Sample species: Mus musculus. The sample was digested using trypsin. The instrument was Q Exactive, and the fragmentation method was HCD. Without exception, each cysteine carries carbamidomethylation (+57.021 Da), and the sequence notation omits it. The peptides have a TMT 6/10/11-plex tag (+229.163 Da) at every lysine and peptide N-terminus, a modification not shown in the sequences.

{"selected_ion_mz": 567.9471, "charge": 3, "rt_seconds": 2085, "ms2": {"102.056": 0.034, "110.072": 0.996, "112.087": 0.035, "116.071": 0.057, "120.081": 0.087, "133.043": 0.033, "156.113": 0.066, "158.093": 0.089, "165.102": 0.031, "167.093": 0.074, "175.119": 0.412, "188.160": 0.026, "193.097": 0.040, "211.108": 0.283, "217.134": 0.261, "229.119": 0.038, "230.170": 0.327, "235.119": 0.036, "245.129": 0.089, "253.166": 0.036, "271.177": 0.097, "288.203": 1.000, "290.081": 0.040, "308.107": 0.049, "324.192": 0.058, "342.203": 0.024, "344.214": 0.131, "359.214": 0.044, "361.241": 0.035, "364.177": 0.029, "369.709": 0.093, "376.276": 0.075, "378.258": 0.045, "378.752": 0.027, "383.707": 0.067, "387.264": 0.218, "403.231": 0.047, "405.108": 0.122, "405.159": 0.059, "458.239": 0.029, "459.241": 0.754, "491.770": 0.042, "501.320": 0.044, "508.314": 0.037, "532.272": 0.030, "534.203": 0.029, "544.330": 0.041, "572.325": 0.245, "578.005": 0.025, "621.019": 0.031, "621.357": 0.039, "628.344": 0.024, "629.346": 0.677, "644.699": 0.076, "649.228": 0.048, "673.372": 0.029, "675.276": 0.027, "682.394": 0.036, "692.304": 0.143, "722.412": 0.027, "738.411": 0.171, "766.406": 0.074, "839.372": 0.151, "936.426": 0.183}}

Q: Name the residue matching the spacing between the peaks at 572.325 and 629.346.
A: Delta = 57.021; match: glycine (G) (residue mass 57.021).

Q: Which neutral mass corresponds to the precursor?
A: First m/z − 1.00728, then × 3: 1700.819 Da.

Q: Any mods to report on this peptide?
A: Yes, the peptide has deamidation on N10.

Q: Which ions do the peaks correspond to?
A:
imm E: 102.06
imm H: 110.07
imm R-NH3: 112.09
imm F: 120.08
imm C(cam): 133.04
y1-NH3: 158.09
y1: 175.12
int. PF-CO: 217.13
int. DL: 229.12
whole tag: 230.17
int. HP: 235.12
int. PF: 245.13
y2-NH3: 271.18
y2: 288.20
int. CE: 290.08
int. FC: 308.11
b1: 344.21
b5++: 383.71
y3: 403.23
int. CEN[Deamidated]: 405.11
int. PFC: 405.16
b2: 459.24
y4: 532.27
int. PFCE: 534.20
a3: 544.33
b3: 572.33
b4: 629.35
int. PFCEN[Deamidated]: 649.23
y5-NH3: 675.28
y5: 692.30
a5: 738.41
b5: 766.41
y6: 839.37
y7: 936.43

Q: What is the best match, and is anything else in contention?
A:
  NDLGHPFCEN[Deamidated]LR (confidence 0.99)

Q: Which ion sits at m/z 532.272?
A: What appears at m/z 532.272 is y4, namely the last 4 residues (ENLR), charge 1+.